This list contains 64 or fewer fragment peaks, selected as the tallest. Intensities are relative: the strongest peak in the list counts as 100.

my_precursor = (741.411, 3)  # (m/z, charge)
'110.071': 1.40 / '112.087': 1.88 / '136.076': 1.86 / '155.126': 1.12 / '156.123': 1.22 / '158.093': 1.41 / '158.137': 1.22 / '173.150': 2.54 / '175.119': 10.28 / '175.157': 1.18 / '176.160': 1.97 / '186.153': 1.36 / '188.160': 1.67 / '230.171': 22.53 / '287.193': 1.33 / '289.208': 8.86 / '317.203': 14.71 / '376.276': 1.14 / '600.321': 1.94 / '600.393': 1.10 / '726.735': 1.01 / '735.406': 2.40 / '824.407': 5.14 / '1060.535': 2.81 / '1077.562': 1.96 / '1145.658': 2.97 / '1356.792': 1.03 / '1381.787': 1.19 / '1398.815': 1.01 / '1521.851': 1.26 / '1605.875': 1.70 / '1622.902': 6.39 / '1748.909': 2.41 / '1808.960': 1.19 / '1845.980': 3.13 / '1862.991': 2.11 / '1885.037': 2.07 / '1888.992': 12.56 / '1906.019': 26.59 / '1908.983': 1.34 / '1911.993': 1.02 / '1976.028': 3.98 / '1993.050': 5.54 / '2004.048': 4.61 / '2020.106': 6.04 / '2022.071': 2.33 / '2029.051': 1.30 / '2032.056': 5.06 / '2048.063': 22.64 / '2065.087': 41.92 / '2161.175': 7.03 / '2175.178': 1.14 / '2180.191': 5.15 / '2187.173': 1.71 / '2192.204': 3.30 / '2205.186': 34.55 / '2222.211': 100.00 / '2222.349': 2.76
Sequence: [TMT6plex]-SPGETSK[TMT6plex]PRPFAGGGYR, probability 0.99
Formula: C93[13C]8H158N26[15N]2O28
Calculated monoisotopic mass: 2221.2009 Da
Cleavages seen: 8 of 16
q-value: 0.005
Taxon: Homo sapiens
Neutral mass: 2221.211 Da
Order taken from the database: G3-E4, S6-K7, P8-R9, P10-G15
Assigned peaks: immonium R-17 at 112.087, immonium Y at 136.076, y1-17 at 158.093, y1 at 175.119, cleaved tag at 230.171, a1 at 289.208, b1 at 317.203, b4 at 600.321, precursor-18^3 at 735.406, y8 at 824.407, y10-17 at 1060.535, y10 at 1077.562, b7 at 1145.658, b9-17 at 1381.787, b9 at 1398.815, y12 at 1521.851, y13-17 at 1605.875, y13 at 1622.902, y15 at 1808.960, b15 at 1885.037, y16-17 at 1888.992, y16 at 1906.019, precursor at 2222.211

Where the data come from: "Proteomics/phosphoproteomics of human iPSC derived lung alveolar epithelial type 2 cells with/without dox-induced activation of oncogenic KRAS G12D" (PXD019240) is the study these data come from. Species sampled: Homo sapiens. Sample conditions: strain: iPSC line with NKX2-1 GFP and SFTPC tdTomato reporters; material: iPSC-derived alveolar epithelial type 2 cells; genotype: doxycycline-inducible KRAS G12D in AAVS1; extract: whole proteome; tmt mix: doxycycline vs vehicle. For digestion, trypsin was used. Recorded on Q Exactive HF-X. The software merged each recognised isotope cluster into one peak at charge 1.